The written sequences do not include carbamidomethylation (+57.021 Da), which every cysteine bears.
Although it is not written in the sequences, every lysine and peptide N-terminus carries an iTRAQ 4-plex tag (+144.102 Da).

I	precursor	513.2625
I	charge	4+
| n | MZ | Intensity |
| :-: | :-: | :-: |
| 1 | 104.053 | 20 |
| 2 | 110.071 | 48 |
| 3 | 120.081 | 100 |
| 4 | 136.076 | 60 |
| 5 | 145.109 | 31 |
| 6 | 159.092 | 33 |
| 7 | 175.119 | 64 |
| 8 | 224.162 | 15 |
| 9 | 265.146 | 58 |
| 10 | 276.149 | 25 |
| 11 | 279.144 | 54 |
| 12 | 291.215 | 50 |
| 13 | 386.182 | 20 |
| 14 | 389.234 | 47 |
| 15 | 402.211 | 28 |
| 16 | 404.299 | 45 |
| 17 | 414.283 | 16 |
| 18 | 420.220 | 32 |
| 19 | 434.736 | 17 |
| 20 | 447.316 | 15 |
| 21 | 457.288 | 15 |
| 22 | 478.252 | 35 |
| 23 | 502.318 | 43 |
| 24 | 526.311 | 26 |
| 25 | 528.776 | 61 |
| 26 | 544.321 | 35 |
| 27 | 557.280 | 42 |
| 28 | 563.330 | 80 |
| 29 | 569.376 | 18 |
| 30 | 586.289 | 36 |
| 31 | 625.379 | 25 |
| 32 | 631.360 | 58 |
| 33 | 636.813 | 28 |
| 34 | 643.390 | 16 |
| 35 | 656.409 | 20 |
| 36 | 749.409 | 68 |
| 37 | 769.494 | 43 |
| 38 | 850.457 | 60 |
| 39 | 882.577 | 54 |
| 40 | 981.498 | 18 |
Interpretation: MLLEFTDTSYEEKR (0.99)
Chemical formula: C85[13C]6H144N20[15N]2O29S
Calculated monoisotopic mass: 2049.0332 Da
Precursor error: -6.0 ppm
Matched intensity: 46%
Measured neutral mass: 2049.021 Da
Annotated peaks: 104.05 immonium M, 120.08 immonium F, 136.08 immonium Y, 145.11 intact tag, 175.12 y1, 224.16 y2++, 276.15 b1, 389.23 b2, 434.74 y5++, 447.32 y2, 478.25 y6++, 502.32 b3, 528.78 y7++, 586.29 y8++, 631.36 b4, 636.81 y9++, 850.46 y5-H2O

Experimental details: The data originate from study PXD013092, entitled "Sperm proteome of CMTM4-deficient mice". Sample species: Mus musculus. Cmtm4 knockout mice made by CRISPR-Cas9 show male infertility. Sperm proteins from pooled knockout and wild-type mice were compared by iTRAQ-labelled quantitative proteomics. Conditions of this sample: material: sperm; itraq mix: Cmtm4 knockout and wild type. Cleavage enzyme: trypsin. Data were collected on Q Exactive.